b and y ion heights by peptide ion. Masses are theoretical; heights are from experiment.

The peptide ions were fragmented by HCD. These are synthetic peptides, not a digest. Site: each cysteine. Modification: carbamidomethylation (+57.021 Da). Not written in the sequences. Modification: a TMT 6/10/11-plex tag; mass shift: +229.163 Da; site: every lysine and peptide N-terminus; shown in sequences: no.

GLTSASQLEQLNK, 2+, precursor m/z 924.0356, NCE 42
287.192=100 [b(1)]
376.276=76 [y(1)]
400.276=75 [b(2)]
874.483=72 [b(7)]
588.355=69 [b(4)]
490.319=64 [y(2)]
501.323=64 [b(3)]
659.393=56 [b(5)]
746.425=48 [b(6)]
603.403=35 [y(3)]
1116.610=31 [b(9)]
731.461=24 [y(4)]
987.567=24 [b(8)]
860.504=15 [y(5)]
1244.668=12 [b(10)]
973.588=11 [y(6)]
1259.716=6 [y(9)]
1188.679=4 [y(8)]

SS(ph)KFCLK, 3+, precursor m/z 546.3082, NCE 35
577.362=100 [y(5)(2+)]
376.276=66 [y(1)]
649.390=32 [y(3)]
796.459=31 [y(4)]
494.767=27 [b(4)(2+)]
317.202=24 [b(1)]
421.233=14 [b(3)(2+)]
574.782=12 [b(5)(2+)]
484.201=10 [b(2)]
631.324=10 [b(6)(2+)]

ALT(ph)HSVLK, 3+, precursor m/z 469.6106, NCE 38
489.360=100 [y(2)]
376.276=58 [y(1)]
588.428=31 [y(3)]
675.460=31 [y(4)]
414.291=21 [b(2)]
301.207=15 [b(1)]
366.686=4 [b(4)(2+)]
410.202=3 [b(5)(2+)]
406.763=1 [y(5)(2+)]

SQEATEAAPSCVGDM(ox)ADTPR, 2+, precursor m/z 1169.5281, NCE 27
1017.505=100 [b(8)]
373.219=94 [y(3)]
706.319=49 [y(6)]
1321.551=46 [y(12)]
946.468=42 [b(7)]
875.431=32 [b(6)]
574.303=24 [b(3)]
645.341=22 [b(4)]
272.172=18 [y(2)]
1632.737=17 [b(14)]
746.388=14 [b(5)]
445.261=12 [b(2)]
1392.588=12 [y(13)]
878.367=10 [y(8)]
317.202=7 [b(1)]
1965.837=6 [b(17)]
175.119=4 [y(1)]
488.246=4 [y(4)]
559.283=3 [y(5)]
977.436=3 [y(9)]
1460.689=3 [b(12)]

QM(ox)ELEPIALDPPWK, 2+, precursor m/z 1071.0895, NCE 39
756.461=100 [y(4)]
659.408=30 [y(3)]
376.276=25 [y(1)]
358.229=21 [b(1)]
562.355=11 [y(2)]
876.433=8 [b(5)]
634.307=6 [b(3)]
747.391=4 [b(4)]
505.264=3 [b(2)]
871.488=1 [y(5)]
1385.718=1 [b(10)]

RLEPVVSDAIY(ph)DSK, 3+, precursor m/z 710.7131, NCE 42
563.327=100 [b(8)(2+)]
463.308=95 [y(2)]
578.335=44 [y(3)]
363.229=38 [b(4)(2+)]
412.763=37 [b(5)(2+)]
821.364=33 [y(4)]
376.276=32 [y(1)]
314.703=28 [b(3)(2+)]
462.297=22 [b(6)(2+)]
1125.646=20 [b(8)]
628.398=17 [b(3)]
598.845=16 [b(9)(2+)]
824.519=14 [b(5)]
386.271=12 [b(1)]
505.813=11 [b(7)(2+)]
193.639=7 [b(1)(2+)]
934.448=6 [y(5)]
1005.486=5 [y(6)]
923.588=4 [b(6)]
467.728=3 [y(5)(2+)]
499.355=3 [b(2)]
1196.684=3 [b(9)]
250.181=2 [b(2)(2+)]
725.451=2 [b(4)]
1207.545=2 [y(8)]

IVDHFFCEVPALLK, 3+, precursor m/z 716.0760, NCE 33
639.313=100 [b(8)(2+)]
770.534=98 [y(5)]
421.242=55 [b(5)(2+)]
347.708=47 [b(4)(2+)]
385.771=38 [y(5)(2+)]
494.776=37 [b(6)(2+)]
376.276=36 [y(1)]
574.792=36 [b(7)(2+)]
489.360=31 [y(2)]
688.847=28 [b(9)(2+)]
602.444=19 [y(3)]
694.409=17 [b(4)]
557.350=15 [b(3)]
673.481=12 [y(4)]
841.477=9 [b(5)]
869.602=5 [y(6)]
988.545=5 [b(6)]
1277.619=4 [b(8)]
343.254=3 [b(1)]
435.305=3 [y(6)(2+)]
442.323=3 [b(2)]
1158.675=3 [y(8)]
1376.687=3 [b(9)]
772.892=2 [b(11)(2+)]
998.645=2 [y(7)]
737.374=1 [b(10)(2+)]
1305.744=1 [y(9)]